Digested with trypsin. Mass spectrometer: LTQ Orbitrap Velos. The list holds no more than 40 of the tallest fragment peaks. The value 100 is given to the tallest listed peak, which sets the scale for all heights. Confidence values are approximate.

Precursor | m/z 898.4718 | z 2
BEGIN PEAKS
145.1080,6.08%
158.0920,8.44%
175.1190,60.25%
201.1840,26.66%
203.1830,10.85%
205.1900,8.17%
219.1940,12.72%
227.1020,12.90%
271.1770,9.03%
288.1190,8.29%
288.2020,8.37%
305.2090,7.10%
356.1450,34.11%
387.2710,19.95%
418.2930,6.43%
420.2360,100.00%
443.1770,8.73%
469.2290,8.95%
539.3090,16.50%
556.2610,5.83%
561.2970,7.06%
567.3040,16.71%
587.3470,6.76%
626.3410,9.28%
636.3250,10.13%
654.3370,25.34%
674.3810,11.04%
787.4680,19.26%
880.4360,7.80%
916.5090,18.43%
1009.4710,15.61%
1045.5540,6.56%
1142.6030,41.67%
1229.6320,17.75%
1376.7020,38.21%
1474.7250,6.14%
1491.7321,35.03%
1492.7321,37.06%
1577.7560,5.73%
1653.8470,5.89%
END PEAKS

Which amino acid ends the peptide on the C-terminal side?
R (arginine).

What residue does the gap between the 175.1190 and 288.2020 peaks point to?
The peaks are 113.0830 apart, matching leucine or isoleucine (L/I) with residue mass 113.0841.

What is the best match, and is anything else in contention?
[iTRAQ8plex]-DFSPEEISAQ[Deamidated]VLR
P(correct): 98%
Alternatives: none

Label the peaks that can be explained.
158.0920 = y1-NH3 | 175.1190 = y1 | 227.1020 = internal-PE | 271.1770 = y2-NH3 | 288.1190 = internal-SAQ[Deamidated] | 288.2020 = y2 | 305.2090 = intact tag | 356.1450 = internal-PEE | 387.2710 = y3 | 420.2360 = b1 | 443.1770 = internal-SPEE | 469.2290 = internal-PEEI | 539.3090 = a2 | 556.2610 = internal-PEEIS | 567.3040 = b2 | 587.3470 = y5 | 626.3410 = a3 | 636.3250 = b3-H2O | 654.3370 = b3 | 674.3810 = y6 | 787.4680 = y7 | 880.4360 = b5 | 916.5090 = y8 | 1009.4710 = b6 | 1045.5540 = y9 | 1142.6030 = y10 | 1229.6320 = y11 | 1376.7020 = y12 | 1491.7321 = b11-NH3 | 1492.7321 = b11-NH3 13C